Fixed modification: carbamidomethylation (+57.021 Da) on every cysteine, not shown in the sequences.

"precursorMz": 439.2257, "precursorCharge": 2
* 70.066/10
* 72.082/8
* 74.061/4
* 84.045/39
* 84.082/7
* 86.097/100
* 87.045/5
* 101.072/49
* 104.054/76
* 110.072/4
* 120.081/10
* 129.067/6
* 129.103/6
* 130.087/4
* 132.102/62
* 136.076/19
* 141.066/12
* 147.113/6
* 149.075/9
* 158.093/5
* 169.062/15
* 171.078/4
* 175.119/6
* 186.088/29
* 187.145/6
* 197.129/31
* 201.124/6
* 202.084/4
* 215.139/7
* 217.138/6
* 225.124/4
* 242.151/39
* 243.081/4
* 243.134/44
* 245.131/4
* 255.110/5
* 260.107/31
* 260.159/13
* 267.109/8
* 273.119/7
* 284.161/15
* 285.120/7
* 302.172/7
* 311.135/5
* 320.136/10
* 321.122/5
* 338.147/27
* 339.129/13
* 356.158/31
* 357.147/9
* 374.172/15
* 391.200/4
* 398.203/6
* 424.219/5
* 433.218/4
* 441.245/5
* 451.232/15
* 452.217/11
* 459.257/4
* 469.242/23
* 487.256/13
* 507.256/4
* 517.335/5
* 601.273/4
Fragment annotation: 132.102 (y1 +L), 260.159 (y2 +Q), 391.200 (y3 +M), 186.088 (b2 +AN), 273.119 (b3 +S), 374.172 (b4 +T), 487.256 (b5 +I), 242.151 (y2-H2O), 243.134 (y2-NH3), 169.062 (b2-NH3), 255.110 (b3-H2O), 356.158 (b4-H2O), 357.147 (b4-NH3), 469.242 (b5-H2O), 601.273 (b6-NH3), 158.093 (a2), 459.257 (a5), 187.145 (internal TI-CO), 197.129 (internal TI-H2O), 202.084 (internal NS), 215.139 (internal TI), 217.138 (internal IM-CO), 245.131 (internal IM), 260.107 (internal MQ), 284.161 (internal STI-H2O), 302.172 (internal STI), 74.061 (imm T), 84.045 (imm Q-NH3), 86.097 (imm L/I), 101.072 (imm Q), 104.054 (imm M)
Plausible peptides:
#1 ANSTIMQL, probability 99%
PTMs: none
Chemical formula: C36H64N10O13S
Calculated mass: 876.4375 Da
Error: -0.7 ppm
Bonds covered: 6 of 7
From protein: Pyruvate carboxylase (SMACR_05967, A0A8S8ZUM7)
Species: Sordaria macrospora
Termini: one end was not made by the enzyme
Order not fixed by the main ion series: A1-N2

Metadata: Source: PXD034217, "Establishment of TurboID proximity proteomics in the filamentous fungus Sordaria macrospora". Taxonomy: Sordaria macrospora. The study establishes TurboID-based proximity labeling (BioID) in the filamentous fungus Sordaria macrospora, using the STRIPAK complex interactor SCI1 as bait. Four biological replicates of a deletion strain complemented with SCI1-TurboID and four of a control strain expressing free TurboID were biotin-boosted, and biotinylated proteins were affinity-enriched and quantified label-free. Sample conditions: material: mycelium; medium: Sordaria Westergaard's medium with 50 nM biotin and 40 mg/L arginine; time: 4 days growth; treatment: biotin boost 10 µM, 30 min; extract: biotin affinity purification (Strep-Tactin). The proteins were cleaved with trypsin. Source instrument: Q Exactive HF. Where isotope peaks gave a fragment's charge, it was converted to its singly charged m/z.